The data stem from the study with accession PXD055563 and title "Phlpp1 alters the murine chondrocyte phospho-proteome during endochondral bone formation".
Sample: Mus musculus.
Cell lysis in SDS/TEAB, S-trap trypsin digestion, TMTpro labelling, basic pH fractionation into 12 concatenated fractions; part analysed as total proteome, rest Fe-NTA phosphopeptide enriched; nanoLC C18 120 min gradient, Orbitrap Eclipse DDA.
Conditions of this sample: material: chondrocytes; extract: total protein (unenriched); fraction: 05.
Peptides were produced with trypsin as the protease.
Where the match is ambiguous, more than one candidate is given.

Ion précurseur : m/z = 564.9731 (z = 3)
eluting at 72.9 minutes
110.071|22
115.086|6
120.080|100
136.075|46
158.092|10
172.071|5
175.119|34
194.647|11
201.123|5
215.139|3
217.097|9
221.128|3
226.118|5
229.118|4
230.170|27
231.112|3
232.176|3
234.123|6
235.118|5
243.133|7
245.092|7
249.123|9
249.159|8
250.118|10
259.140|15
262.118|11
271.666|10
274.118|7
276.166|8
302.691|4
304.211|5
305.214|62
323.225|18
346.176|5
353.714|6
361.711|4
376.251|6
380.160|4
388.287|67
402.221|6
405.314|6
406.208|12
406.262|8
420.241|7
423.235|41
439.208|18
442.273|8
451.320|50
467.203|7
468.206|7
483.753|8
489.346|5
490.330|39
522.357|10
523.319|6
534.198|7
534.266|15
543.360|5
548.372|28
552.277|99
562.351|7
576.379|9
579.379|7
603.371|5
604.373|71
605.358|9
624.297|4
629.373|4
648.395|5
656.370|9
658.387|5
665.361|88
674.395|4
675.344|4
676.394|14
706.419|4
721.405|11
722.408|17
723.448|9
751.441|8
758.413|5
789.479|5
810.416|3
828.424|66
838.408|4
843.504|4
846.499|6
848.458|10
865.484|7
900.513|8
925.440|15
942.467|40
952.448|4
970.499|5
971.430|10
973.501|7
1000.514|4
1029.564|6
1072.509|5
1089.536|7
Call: K(tmtpro)GNFNYIEFTR
How sure: strong, 95%
PTMs: a TMTpro tag on K1
Chemical formula: C72[13C]7H118N18[15N]2O21
Theoretical neutral mass: 1691.8956 Da
Mass error: +1.1 ppm
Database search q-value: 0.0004
Measured neutral mass: 1691.897 Da
Assigned peaks: y1+ 175.12, y2+ 276.17, y3+ 423.24, y4+ 552.28, y5+ 665.36, y6+ 828.42, y7+ 942.47, y8+ 1089.54, b2+ 490.33, b3+ 604.37, b3++ 302.69, b4+ 751.44, b5+ 865.48, y1-NH3+ 158.09, y2-NH3+ 259.14, y3-NH3+ 406.21, y4-H2O+ 534.27, y6-H2O+ 810.42, y7-NH3+ 925.44, y8-NH3+ 1072.51, b5-NH3+ 848.46, a1+ 405.31, a3+ 576.38, a4+ 723.45, GN internal 172.07, IE-CO internal 215.14, FT-CO internal 221.13, FT-H2O internal 231.11, NF-CO internal 234.12, IE internal 243.13, FT internal 249.12, NF internal 262.12, imm(F) 120.08, imm(Y) 136.08, whole tag 305.21